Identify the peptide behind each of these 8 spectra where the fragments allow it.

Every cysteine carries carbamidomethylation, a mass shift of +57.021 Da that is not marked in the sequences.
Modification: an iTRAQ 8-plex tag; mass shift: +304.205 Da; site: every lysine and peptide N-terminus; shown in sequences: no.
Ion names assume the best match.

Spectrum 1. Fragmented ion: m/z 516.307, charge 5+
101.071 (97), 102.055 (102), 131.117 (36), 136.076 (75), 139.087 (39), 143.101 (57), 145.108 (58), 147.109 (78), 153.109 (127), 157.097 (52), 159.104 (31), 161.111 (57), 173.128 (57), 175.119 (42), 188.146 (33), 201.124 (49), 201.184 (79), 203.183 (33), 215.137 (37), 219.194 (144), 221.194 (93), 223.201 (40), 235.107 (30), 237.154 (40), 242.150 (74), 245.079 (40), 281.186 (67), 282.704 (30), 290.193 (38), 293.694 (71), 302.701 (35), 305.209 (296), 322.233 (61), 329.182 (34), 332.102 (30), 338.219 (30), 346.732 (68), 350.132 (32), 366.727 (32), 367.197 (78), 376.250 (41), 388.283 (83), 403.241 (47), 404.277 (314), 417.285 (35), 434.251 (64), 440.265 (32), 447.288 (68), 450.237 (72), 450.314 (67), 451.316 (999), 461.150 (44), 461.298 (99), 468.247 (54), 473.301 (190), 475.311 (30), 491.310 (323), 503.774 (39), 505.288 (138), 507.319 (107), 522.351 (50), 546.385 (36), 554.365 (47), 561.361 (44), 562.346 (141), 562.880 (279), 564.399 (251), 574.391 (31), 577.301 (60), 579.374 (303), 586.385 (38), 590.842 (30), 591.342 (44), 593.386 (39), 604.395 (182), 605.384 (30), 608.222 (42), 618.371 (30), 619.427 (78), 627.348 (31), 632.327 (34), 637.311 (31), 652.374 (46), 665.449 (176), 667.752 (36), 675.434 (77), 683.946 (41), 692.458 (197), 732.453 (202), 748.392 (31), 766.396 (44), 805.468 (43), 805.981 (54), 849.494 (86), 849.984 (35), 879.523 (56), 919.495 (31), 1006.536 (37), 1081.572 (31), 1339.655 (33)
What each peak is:
451.316,y1 +K
579.374,y2 +Q
290.193,y2(2+)
692.458,y3 +L
346.732,y3(2+)
562.880,y4(2+) +K
619.427,y5(2+) +I
683.946,y6(2+) +E
805.981,y8(2+) +DE
849.494,y9(2+) +S
404.277,b1 +V
491.310,b2 +S
604.395,b3 +L
732.453,b4 +Q
879.523,b5 +F
1081.572,b7 +SD
1339.655,b9 +EE
561.361,y2-H2O
562.346,y2-NH3
675.434,y3-NH3
338.219,y3-NH3(2+)
554.365,y4-NH3(2+)
473.301,b2-H2O
586.385,b3-H2O
173.128,internal SL-CO
201.124,internal SL
235.107,internal FS
242.150,internal LQ
329.182,internal SLQ
350.132,internal FSD
461.150,internal SDEE
546.385,internal IK
101.071,Imm-Q
102.055,Imm-E
305.209,whole tag
Candidate peptides:
1) VSLQFSDEEIKLQK picked at isotope +1: very strong
Elemental formula: C95[13C]21H194N27[15N]3O34 | Calculated monoisotopic mass: 2575.4989 Da | Share of listed intensity explained: 56% | Source protein: ABC transporter domain-containing protein (PHATRDRAFT_27838, B7G0T6)

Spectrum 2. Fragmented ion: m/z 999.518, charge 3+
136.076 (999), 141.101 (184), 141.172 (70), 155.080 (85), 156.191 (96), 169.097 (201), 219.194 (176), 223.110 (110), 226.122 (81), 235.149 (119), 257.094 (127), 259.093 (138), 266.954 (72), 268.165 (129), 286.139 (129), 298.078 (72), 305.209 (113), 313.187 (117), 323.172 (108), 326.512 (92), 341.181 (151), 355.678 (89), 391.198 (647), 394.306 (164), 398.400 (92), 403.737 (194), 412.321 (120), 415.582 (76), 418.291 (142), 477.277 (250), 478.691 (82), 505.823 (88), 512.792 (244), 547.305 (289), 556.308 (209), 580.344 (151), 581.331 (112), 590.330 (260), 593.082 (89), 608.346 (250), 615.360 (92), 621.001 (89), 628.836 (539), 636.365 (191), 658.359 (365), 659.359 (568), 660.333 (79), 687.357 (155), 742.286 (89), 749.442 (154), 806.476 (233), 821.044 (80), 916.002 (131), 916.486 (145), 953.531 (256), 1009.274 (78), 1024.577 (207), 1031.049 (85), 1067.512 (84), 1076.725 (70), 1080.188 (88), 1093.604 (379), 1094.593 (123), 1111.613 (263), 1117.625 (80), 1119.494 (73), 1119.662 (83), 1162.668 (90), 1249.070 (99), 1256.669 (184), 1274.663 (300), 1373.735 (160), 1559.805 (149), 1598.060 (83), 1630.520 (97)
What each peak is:
223.110,y2 +GF
391.198,y4 +PA
658.359,y7 +PGL
418.291,b1 +L
636.365,b3 +AM(ox)
749.442,b4 +L
806.476,b5 +G
953.531,b6 +F
1024.577,b7 +A
1111.613,b8 +S
1274.663,b9 +Y
1373.735,b10 +V
1559.805,b12 +AN(deam)
1093.604,b8-H2O
1256.669,b9-H2O
268.165,internal IPG
286.139,internal VAN(deam)
341.181,internal PGSV
136.076,Imm-Y
305.209,whole tag
Candidate peptides:
1) LAM(ox)LGFASYVAN(deam)YYIPGSVPGLPAGF: strong
2) LAM(ox)LGFASYVANYYIPGSVPGLPAGF picked at isotope +1: very weak
Either deamidation, or the instrument picked a heavier isotope.
Elemental formula: C136[13C]7H210N29[15N]O38S | Calculated monoisotopic mass: 2995.5348 Da | Share of listed intensity explained: 41% | Source protein: Uncharacterized protein (PTTT1_LOCUS23007, A0A8J9S702)

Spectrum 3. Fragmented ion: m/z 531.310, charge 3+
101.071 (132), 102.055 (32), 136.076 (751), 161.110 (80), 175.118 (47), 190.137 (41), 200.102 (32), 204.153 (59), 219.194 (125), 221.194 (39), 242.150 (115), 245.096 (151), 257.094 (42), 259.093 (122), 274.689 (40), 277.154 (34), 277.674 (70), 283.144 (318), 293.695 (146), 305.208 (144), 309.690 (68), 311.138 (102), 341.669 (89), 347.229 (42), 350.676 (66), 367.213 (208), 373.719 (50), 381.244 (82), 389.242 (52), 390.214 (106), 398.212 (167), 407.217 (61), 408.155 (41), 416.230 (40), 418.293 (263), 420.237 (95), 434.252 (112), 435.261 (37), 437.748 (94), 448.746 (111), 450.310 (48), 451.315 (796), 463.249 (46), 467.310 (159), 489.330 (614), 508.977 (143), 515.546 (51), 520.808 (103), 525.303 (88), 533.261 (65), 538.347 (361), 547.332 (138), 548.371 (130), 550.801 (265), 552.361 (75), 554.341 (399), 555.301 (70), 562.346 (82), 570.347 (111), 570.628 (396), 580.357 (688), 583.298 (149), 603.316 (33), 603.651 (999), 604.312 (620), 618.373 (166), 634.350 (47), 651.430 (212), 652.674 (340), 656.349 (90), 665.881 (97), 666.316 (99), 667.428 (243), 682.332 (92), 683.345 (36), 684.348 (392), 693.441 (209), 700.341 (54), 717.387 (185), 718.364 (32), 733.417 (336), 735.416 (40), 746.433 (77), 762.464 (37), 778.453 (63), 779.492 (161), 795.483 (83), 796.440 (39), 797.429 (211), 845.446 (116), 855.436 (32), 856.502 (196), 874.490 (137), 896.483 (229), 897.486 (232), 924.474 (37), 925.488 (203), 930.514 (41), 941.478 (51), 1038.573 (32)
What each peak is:
451.315,y1 +K
580.357,y2 +E
693.441,y3 +L
856.502,y4 +Y
550.801,y6(2+) +PM(ox)
418.293,b1 +I
489.330,b2 +A
733.417,b4 +PM(ox)
896.483,b5 +Y
562.346,y2-H2O
420.237,y4-NH3(2+)
508.977,precursor-CH4SO(3+)
408.155,internal PM(ox)Y
102.055,Imm-E
136.076,Imm-Y
305.208,whole tag
897.486,b5+i
Candidate peptides:
1) IAPM(ox)YLEK picked at isotope +3: very strong
Elemental formula: C59[13C]14H121N15[15N]2O19S | Calculated monoisotopic mass: 1587.9156 Da | Share of listed intensity explained: 33% | Source protein: 3-dehydroquinate synthase, chloroplastic (AroB, B7G177)

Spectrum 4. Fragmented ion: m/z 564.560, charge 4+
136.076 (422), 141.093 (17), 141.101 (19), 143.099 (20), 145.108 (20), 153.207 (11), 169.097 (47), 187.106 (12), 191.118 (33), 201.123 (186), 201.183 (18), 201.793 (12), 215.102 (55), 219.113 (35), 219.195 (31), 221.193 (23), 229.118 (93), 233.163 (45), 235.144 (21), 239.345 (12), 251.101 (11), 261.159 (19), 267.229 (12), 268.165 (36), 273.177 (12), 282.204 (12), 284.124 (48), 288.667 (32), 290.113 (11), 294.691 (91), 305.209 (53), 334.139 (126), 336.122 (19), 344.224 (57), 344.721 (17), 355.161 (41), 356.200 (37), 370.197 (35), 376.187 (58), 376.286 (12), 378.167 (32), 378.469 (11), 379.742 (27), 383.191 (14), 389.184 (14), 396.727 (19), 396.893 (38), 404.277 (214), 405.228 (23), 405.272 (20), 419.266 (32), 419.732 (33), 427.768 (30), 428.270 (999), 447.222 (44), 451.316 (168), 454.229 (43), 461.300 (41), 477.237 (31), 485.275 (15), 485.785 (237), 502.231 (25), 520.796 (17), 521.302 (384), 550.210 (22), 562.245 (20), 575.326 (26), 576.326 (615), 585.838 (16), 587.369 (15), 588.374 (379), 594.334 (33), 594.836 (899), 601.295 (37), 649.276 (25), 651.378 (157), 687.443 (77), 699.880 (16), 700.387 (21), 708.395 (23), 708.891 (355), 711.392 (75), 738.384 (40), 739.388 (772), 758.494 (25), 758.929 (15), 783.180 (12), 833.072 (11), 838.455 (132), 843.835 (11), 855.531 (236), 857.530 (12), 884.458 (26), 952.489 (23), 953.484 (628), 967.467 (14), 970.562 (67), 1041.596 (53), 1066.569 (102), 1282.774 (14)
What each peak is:
451.316,y1 +K
588.374,y2 +H
294.691,y2(2+)
687.443,y3 +V
344.224,y3(2+)
379.742,y4(2+) +A
855.531,y5 +P
428.270,y5(2+)
970.562,y6 +D
485.785,y6(2+)
1041.596,y7 +A
521.302,y7(2+)
594.836,y8(2+) +F
396.893,y8(3+)
651.378,y9(2+) +I
708.891,y10(2+) +D
404.277,b1 +V
461.300,b2 +G
576.326,b3 +D
739.388,b4 +Y
838.455,b5 +V
953.484,b6 +D
1066.569,b7 +I
699.880,y10-H2O(2+)
376.286,a1
711.392,a4
141.101,internal PA-CO
169.097,internal PA
187.106,internal VD-CO
191.118,internal FA-CO
201.123,internal DI-CO
215.102,internal VD
219.113,internal FA
229.118,internal DI
233.163,internal IF-CO
261.159,internal IF
268.165,internal PAV
284.124,internal ADP
334.139,internal FAD
355.161,internal ADPA
376.187,internal DIF
378.167,internal DYV
383.191,internal DPAV
447.222,internal DIFA
136.076,Imm-Y
305.209,whole tag
700.387,y10-H2O(2+)+i
Candidate peptides:
1) VGDYVDIFADPAVHK picked at isotope +1: very strong
Elemental formula: C90[13C]14H160N24[15N]2O29 | Calculated monoisotopic mass: 2253.2255 Da | Share of listed intensity explained: 88% | Source protein: 60S ribosomal protein L21 (PTTT1_LOCUS7549, A0A8J9S110)

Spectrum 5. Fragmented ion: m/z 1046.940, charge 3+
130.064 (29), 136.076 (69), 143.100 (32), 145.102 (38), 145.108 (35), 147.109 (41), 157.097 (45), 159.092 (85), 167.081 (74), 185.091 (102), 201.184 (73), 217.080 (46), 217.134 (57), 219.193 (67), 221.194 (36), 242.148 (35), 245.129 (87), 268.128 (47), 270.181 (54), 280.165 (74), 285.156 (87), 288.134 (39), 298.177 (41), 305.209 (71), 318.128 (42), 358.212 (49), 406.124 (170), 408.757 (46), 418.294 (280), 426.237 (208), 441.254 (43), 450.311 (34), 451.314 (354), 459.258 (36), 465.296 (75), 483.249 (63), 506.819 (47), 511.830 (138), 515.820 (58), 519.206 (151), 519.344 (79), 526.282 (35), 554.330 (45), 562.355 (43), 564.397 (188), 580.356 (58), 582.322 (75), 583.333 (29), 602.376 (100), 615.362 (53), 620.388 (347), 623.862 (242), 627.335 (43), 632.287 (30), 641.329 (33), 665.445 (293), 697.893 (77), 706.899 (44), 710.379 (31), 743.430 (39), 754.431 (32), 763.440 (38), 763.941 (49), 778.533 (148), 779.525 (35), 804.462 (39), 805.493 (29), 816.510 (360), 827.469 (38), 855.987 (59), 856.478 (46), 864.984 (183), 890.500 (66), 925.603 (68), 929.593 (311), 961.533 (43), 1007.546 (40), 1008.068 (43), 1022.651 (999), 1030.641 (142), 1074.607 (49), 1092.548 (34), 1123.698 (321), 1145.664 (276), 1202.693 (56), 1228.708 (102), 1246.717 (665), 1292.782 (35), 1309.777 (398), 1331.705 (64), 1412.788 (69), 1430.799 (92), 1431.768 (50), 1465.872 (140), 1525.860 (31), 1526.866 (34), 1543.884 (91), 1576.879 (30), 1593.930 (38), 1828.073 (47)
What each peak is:
451.314,y1 +K
564.397,y2 +L
665.445,y3 +T
778.533,y4 +L
925.603,y5 +F
1022.651,y6 +P
511.830,y6(2+)
1123.698,y7 +T
562.355,y7(2+)
1309.777,y8 +W
1465.872,y10 +GV
1593.930,y11 +Q
418.294,b1 +I
519.344,b2 +T
620.388,b3 +T
816.510,b5 +PV
929.593,b6 +L
1030.641,b7 +T
1145.664,b8 +D
1246.717,b9 +T
1430.799,b11 +PS
1543.884,b12 +I
1576.879,y11-NH3
602.376,b3-H2O
1228.708,b9-H2O
1412.788,b11-H2O
1525.860,b12-H2O
157.097,internal GV
167.081,internal PS-H2O
185.091,internal PS
217.080,internal TD
217.134,internal PF-CO
242.148,internal IQ
245.129,internal PF
280.165,internal TPV-H2O
285.156,internal QGV
288.134,internal WT
298.177,internal TPV
318.128,internal TDT
358.212,internal PFL
459.258,internal TPFL
526.282,internal PVLTD
582.322,internal PSIQGV
627.335,internal PVLTDT
159.092,Imm-W
305.209,whole tag
1526.866,b12-H2O+i
Candidate peptides:
1) ITTPVLTDTPSIQGVWTPFLTLK picked at isotope +2: very strong
Elemental formula: C133[13C]14H238N32[15N]2O40 | Calculated monoisotopic mass: 3135.8045 Da | Share of listed intensity explained: 70% | Source protein: Large ribosomal subunit protein mL43 (PTTT1_LOCUS11191, A0A8J9T196)

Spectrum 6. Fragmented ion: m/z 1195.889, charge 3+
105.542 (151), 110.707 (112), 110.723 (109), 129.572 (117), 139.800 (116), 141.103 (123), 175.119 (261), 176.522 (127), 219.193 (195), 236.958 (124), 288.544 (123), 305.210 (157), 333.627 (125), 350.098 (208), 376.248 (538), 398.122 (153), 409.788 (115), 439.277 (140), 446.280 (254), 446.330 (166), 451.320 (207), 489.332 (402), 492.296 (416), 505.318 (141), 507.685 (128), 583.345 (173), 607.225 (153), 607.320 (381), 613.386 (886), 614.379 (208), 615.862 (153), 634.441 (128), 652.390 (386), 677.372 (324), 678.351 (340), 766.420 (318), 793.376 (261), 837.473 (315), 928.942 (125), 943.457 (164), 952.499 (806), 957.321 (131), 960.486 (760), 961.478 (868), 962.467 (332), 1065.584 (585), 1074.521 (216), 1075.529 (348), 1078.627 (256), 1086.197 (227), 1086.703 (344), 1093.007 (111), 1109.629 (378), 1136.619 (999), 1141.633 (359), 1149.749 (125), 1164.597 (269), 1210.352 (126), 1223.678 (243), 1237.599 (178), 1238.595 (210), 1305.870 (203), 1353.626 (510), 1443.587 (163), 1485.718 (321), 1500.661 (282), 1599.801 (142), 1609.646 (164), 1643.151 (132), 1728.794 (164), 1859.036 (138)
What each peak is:
175.119,y1 +R
492.296,y4 +GFI
607.320,y5 +N(deam)
678.351,y6 +A
793.376,y7 +D
961.478,y9 +PA
1075.529,y10 +N
1238.595,y11 +Y
1353.626,y12 +D
1500.661,y13 +F
376.248,b1 +A
489.332,b2 +L
652.390,b3 +Y
837.473,b5 +NA
952.499,b6 +D
1065.584,b7 +L
1136.619,b8 +A
1223.678,b9 +S
1485.718,b11 +M(ox)D
943.457,y9-H2O
350.098,internal SM(ox)D
305.210,whole tag
Candidate peptides:
1) ALYNADLASM(ox)DIEGGGDAFDYNPADAN(deam)GFIR picked at isotope +1: moderate
2) ALYNADLASM(ox)DIEGGGDAFDYNPADANGFIR picked at isotope +2: very weak
Either deamidation, or the instrument picked a heavier isotope.
Source protein: Argininosuccinate synthase (PTTT1_LOCUS7083, A0A8J9SPG7)

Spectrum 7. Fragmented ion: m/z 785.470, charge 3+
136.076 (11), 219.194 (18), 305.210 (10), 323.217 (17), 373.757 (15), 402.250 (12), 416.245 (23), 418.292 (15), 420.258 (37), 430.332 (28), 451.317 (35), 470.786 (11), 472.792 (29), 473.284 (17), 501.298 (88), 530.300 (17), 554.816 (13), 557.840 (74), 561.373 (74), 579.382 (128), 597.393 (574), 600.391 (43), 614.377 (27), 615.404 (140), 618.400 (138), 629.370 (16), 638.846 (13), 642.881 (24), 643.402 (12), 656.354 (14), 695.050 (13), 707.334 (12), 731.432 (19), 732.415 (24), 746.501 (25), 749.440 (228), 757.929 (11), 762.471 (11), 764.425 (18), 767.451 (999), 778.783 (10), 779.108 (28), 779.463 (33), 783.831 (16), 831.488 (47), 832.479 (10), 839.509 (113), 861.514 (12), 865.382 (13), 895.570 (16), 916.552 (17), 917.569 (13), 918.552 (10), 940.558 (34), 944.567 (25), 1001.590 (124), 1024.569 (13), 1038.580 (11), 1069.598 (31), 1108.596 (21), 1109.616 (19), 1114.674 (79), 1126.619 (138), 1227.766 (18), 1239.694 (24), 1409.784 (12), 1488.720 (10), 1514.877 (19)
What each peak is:
402.250,y3 +LNR
530.300,y4 +Q
629.370,y5 +V
839.509,y7 +PL
420.258,y7(2+)
940.558,y8 +T
470.786,y8(2+)
1069.598,y9 +Q(deam)
1126.619,y10 +G
1239.694,y11 +I
1409.784,y13 +GL
418.292,b1 +I
732.415,b4 +AEN
831.488,b5 +V
944.567,b6 +L
1001.590,b7 +G
1114.674,b8 +L
1227.766,b9 +I
1514.877,b12 +GQ(deam)T
1108.596,y10-H2O
554.816,y10-H2O(2+)
779.463,precursor-NH3(3+)
305.210,whole tag
Candidate peptides:
1) IAENVLGLIGQ(deam)TPLVQLNR picked at isotope +1: strong
Elemental formula: C98[13C]7H181N28[15N]O31 | Calculated monoisotopic mass: 2352.3683 Da | Share of listed intensity explained: 22% | Source protein: Tryptophan synthase beta chain-like PALP domain-containing protein (PTTT1_LOCUS30265, A0A8J9T8I4)

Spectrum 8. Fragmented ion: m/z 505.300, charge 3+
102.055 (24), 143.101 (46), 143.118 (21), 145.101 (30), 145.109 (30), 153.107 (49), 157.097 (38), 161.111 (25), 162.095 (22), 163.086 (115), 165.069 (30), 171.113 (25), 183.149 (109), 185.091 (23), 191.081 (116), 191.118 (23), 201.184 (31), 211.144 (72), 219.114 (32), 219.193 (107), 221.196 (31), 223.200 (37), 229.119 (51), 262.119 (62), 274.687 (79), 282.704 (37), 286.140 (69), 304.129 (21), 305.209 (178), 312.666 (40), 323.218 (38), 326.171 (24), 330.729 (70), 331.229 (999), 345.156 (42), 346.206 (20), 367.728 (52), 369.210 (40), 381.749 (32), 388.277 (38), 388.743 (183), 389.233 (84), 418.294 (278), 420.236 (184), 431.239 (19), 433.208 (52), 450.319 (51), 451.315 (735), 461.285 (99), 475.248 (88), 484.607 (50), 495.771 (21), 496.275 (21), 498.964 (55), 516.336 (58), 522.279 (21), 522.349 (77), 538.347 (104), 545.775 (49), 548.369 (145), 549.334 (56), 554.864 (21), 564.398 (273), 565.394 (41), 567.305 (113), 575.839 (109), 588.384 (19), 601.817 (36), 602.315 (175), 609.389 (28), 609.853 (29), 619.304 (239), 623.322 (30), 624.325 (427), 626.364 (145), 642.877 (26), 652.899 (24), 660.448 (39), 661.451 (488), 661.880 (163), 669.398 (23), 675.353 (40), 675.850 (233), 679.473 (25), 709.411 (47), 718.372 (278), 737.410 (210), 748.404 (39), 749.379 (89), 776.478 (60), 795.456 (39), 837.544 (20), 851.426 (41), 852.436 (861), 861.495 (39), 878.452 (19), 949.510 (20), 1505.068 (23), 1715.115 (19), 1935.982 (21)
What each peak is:
451.315,y1 +K
548.369,y2 +P
274.687,y2(2+)
661.451,y3 +L
331.229,y3(2+)
776.478,y4 +D
388.743,y4(2+)
567.305,b2 +FD
624.325,b3 +G
737.410,b4 +L
852.436,b5 +D
709.411,a4
498.964,precursor-H2O(3+)
143.118,internal GL-CO
171.113,internal GL
183.149,internal LP-CO
211.144,internal LP
229.119,internal LD
286.140,internal DGL
326.171,internal DLP
305.209,whole tag
Candidate peptides:
1) FDGLDLPK picked at isotope +1: strong
Elemental formula: C56[13C]14H113N15[15N]2O19 | Calculated monoisotopic mass: 1511.8809 Da | Share of listed intensity explained: 50% | Source protein: Uncharacterized protein (PTTT1_LOCUS47645, A0A8J9SGK8)

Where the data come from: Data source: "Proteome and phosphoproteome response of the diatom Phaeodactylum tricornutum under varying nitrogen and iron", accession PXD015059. The sample was taken from Phaeodactylum tricornutum. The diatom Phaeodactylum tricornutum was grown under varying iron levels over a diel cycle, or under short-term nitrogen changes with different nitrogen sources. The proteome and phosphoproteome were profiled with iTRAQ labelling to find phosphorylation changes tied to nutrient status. Digest: trypsin. Spectra from LTQ Orbitrap Velos.